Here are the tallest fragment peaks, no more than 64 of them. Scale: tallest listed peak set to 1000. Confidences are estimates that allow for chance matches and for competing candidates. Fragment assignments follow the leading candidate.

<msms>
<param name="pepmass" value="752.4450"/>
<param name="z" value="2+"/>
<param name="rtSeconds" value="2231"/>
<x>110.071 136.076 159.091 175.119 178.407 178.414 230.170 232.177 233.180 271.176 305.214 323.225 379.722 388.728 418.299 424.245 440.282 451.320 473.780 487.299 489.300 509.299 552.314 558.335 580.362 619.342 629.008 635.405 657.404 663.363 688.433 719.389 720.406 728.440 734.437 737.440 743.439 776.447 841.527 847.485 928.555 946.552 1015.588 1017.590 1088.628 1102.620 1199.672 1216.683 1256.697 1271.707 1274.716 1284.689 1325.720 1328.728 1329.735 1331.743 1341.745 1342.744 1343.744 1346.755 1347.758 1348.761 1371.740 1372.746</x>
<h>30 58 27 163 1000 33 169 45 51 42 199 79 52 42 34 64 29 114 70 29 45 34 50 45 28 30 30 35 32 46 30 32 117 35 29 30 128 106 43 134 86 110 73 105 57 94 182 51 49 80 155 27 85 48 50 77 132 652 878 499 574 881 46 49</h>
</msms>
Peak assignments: {"175.119": "y1", "487.299": "y4", "558.335": "y5", "657.404": "y6", "728.440": "y7", "841.527": "y8", "928.555": "y9", "1015.588": "y10", "1102.620": "y11", "489.300": "b2", "663.363": "b4", "776.447": "b5", "847.485": "b6", "946.552": "b7", "1017.590": "b8", "1088.628": "b9", "1216.683": "b10", "271.176": "y2-NH3", "743.439": "parent-H2O²⁺", "305.214": "cleaved tag"}
Putative peptide: [TMTpro]-PSSSLAVAAQLR
Match confidence: firm
Precursor error: +0.9 ppm
Explained intensity: 19%
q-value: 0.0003
Source protein: F-box only protein 30 (FBXO30, Q8TB52)
Residues: 327-338
Neutral mass: 1502.875 Da
Order not shown by the fragments: none

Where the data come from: The sample analysed here came from Homo sapiens. The proteins were cleaved with trypsin. Mass spectrometer Orbitrap Fusion Lumos, fragmentation HCD.